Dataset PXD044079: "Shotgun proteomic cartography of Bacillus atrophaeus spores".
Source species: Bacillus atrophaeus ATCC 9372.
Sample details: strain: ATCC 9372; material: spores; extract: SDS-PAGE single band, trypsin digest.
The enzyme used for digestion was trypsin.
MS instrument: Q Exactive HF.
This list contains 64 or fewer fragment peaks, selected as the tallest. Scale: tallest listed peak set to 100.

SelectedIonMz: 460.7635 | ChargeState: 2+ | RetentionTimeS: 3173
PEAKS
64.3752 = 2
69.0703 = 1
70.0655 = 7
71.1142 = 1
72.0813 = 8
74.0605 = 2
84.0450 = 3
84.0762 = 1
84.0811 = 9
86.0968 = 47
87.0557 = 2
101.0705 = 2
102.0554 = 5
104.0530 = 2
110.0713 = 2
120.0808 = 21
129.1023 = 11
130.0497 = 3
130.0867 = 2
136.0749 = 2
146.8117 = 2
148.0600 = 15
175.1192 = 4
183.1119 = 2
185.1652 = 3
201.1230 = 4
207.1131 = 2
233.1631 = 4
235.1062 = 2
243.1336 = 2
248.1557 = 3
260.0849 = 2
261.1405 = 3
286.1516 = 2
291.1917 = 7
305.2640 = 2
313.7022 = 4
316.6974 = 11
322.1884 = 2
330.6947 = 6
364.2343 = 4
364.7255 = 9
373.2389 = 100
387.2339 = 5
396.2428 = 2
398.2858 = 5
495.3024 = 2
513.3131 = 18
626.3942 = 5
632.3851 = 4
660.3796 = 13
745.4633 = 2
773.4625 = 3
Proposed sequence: RLKDFLE, probability 98%
PTMs: none
Theoretical neutral mass: 919.5127 Da
Mass error: -0.3 ppm
Explained intensity: 43%
Cleavages seen: 4 of 6
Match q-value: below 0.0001
Source protein: RNA polymerase sigma factor SigA (sigA, A0ABM5LZD1)
Neutral mass: 919.512 Da
Order not shown by the fragments: R1-K3
Fragment assignments: imm E-H2O 84.05; imm K-NH3 84.08; imm L/I 86.10; imm E 102.06; imm F 120.08; y1-H2O+ 130.05; y1+ 148.06; y2-H2O+ 243.13; b4-H2O++ 248.16; y2+ 261.14; b5++ 330.69; b6++ 387.23; b3+ 398.29; b4-H2O+ 495.30; b4+ 513.31; a5+ 632.39; b5+ 660.38; a6+ 745.46; b6+ 773.46